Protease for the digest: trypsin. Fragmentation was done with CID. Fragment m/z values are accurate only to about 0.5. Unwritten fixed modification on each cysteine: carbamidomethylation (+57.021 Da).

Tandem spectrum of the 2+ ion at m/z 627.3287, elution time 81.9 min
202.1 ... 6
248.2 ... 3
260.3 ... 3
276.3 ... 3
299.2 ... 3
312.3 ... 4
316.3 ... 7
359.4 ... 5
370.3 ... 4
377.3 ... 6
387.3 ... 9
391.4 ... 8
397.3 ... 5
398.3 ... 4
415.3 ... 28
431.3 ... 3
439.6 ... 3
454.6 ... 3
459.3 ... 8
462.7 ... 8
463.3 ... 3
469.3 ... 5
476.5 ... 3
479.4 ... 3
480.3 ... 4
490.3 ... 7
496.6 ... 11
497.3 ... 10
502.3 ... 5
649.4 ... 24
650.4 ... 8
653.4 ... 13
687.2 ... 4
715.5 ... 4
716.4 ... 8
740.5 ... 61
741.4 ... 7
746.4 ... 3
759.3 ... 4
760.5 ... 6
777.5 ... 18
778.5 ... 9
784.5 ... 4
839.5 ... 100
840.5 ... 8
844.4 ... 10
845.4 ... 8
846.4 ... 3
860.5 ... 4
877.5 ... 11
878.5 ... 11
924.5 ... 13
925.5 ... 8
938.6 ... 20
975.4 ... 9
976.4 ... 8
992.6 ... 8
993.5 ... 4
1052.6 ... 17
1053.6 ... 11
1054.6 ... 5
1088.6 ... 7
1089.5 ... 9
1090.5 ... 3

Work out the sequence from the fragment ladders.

With a charge of 2+, the precursor at m/z 627.3287 amounts to 1252.643 Da as a neutral molecule.

y ladder, starting at 19.018 for water plus a proton, read from the C-terminus:
y2 248.2: +229.2 = a gap that could be D + N, or K/Q + T
y3 377.3: +129.1 = E
y4 490.3: +113.0 = L/I
y5 653.4: +163.1 = Y
y6 740.5: +87.1 = S
y7 839.5: +99.0 = V
y8 938.6: +99.1 = V
y9 1052.6: +114.0 = N
What is left from the last y ion to MH+: 201.1 = a gap that could be N + S

In the b series, reading runs from the N-terminus and begins at a proton (1.007):
b2 202.1: +201.1 = a gap that could be N + S
b3 316.3: +114.2 = N
b4 415.3: +99.0 = V
b(n) 877.5: +462.2 = residues left unassigned
Gap from the last b ion to MH+ - H2O: 358.1 = residues left unassigned

These steps get as far as (201.1 Da)NVVSYLE(229.2 Da), leaving the gaps open. L = Leu or Ile.

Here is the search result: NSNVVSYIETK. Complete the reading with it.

NS weighs 201.075, for the gap of 201.1.
TK weighs 229.143, for the gap of 229.2.
Its calculated mass is 1252.630 Da, and the precursor gives 1252.643.

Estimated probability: 90%
Fragment ions:
202.1	b2
248.2	y2
299.2	b3-17
316.3	b3
377.3	y3
387.3	a4
397.3	b4-18
415.3	b4
490.3	y4
497.3	b5-17
653.4	y5
740.5	y6
741.4	y6+i
746.4	b7-18
839.5	y7
840.5	y7+i
860.5	b8-17
877.5	b8
938.6	y8
1052.6	y9
1053.6	y9+i
1089.5	b10-18